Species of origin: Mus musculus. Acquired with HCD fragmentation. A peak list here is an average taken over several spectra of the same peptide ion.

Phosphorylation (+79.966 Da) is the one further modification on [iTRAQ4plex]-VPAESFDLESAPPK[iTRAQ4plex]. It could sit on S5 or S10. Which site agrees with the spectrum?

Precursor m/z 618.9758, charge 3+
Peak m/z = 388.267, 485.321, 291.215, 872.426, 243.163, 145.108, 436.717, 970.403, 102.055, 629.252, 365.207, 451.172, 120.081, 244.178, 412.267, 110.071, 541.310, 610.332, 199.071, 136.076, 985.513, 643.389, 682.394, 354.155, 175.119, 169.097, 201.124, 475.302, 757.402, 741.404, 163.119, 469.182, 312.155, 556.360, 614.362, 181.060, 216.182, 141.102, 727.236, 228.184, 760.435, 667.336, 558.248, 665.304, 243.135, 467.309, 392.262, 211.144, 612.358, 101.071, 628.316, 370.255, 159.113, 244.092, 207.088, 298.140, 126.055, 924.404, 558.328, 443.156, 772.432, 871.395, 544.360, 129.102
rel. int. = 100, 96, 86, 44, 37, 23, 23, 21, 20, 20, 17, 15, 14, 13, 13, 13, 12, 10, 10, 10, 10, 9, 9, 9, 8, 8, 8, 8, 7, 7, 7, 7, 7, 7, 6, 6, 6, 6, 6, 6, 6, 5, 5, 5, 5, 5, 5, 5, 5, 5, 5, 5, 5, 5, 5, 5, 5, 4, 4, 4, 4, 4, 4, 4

Result: site S5, [iTRAQ4plex]-VPAES[Phospho]FDLESAPPK[iTRAQ4plex]. The fragment evidence, y5 at 643.389, y6 at 772.432 and b7 at 970.403, agrees with S5 but not with S10.

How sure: high
Fragment matches: 291.215 y1, 388.267 y2, 485.321 y3, 243.163 y3^2, 556.360 y4, 643.389 y5, 772.432 y6, 244.178 b1, 412.267 b3, 541.310 b4, 970.403 b7, 370.255 y2-H2O, 467.309 y3-H2O, 610.332 b5-H3PO4, 757.402 b6-H3PO4, 872.426 b7-H3PO4, 985.513 b8-H3PO4, 216.182 a1, 141.102 internal-PA-CO, 169.097 internal-PA, 243.135 internal-LE, 298.140 internal-PAE, 727.236 internal-PAES[Phospho]FD, 102.055 E immonium, 120.081 F immonium, 145.108 tag ion